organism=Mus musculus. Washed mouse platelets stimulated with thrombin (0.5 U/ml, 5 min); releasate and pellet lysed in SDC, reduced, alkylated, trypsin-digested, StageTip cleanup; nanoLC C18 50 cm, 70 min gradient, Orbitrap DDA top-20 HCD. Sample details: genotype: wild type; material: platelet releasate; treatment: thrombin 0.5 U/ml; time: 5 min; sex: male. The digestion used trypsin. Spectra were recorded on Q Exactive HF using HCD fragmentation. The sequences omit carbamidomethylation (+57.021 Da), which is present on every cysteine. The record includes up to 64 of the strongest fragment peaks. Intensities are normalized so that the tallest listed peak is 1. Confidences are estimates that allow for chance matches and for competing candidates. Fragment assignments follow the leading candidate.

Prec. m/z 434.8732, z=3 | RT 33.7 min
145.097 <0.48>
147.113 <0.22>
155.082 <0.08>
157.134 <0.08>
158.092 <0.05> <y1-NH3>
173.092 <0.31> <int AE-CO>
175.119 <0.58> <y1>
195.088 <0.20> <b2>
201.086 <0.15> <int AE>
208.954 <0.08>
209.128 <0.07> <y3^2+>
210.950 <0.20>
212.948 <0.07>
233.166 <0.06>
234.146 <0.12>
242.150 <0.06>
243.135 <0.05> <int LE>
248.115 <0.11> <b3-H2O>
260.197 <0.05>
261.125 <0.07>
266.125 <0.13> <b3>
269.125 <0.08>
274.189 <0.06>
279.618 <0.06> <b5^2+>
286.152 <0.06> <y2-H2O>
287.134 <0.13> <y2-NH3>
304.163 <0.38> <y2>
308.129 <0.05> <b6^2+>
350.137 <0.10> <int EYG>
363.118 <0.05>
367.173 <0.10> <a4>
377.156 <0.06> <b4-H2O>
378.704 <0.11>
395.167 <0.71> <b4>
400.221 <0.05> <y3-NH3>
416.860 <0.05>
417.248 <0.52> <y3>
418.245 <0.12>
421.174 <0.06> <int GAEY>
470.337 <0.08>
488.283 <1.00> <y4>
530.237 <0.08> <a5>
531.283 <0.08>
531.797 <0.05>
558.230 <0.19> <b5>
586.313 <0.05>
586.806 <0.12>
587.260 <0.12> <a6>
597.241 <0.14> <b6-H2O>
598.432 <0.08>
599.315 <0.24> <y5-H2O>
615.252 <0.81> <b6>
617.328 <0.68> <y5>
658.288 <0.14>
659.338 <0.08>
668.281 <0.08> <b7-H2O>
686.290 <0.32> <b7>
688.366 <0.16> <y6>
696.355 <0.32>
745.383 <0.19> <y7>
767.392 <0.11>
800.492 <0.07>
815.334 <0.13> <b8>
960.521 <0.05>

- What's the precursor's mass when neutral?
  1301.598 Da [(m/z − 1.00728) × 3].

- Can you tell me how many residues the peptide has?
  The peptide has 12 residues.

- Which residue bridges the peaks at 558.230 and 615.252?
  The difference is 57.022, which corresponds to glycine (G), residue mass 57.021.

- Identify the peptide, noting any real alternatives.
  HGAEYGAEALER [99%]

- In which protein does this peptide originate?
  Hemoglobin subunit alpha (Hba, P01942), residues 21 to 32 (shared; other genes: 6).

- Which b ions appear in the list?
  b2, b3, b4, b5, b6, b7 and b8.